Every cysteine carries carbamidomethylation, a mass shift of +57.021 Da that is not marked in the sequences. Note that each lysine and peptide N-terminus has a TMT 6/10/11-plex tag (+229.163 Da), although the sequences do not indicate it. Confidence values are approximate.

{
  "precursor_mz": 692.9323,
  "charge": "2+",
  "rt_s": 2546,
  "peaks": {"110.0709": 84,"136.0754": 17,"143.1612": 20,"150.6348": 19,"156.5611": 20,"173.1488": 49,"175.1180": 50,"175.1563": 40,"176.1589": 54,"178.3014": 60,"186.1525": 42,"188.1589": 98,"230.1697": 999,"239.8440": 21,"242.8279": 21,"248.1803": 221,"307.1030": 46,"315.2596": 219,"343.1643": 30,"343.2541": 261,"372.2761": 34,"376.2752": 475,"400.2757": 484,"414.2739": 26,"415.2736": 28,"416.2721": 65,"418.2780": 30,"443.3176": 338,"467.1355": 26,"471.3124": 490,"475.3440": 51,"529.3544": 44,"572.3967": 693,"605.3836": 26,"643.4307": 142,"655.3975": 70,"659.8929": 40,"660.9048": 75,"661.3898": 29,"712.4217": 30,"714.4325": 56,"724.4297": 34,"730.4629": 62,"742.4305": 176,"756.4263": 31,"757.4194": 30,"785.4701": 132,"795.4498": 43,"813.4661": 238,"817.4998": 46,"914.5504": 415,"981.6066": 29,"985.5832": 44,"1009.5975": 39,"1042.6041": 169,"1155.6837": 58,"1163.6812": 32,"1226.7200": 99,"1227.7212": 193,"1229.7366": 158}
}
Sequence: LGAPSSAPVK (secure, 99%)
Modifications: only the fixed ones
Calculated monoisotopic mass: 1383.8491 Da
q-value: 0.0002
Assignments: 230.17 is intact tag; 315.26 is a1; 343.25 is b1; 376.28 is y1; 400.28 is b2; 443.32 is a3; 471.31 is b3; 475.34 is y2; 572.40 is y3; 643.43 is y4; 655.40 is b5; 714.43 is a6; 730.46 is y5; 742.43 is b6; 785.47 is a7; 795.45 is b7-H2O; 813.47 is b7; 817.50 is y6; 914.55 is y7; 985.58 is y8; 1042.60 is y9

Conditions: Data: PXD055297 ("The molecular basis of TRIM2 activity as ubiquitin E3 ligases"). Organisms in this study: Homo sapiens and Mus musculus. Digestion enzyme: trypsin. Method used for fragmentation: HCD.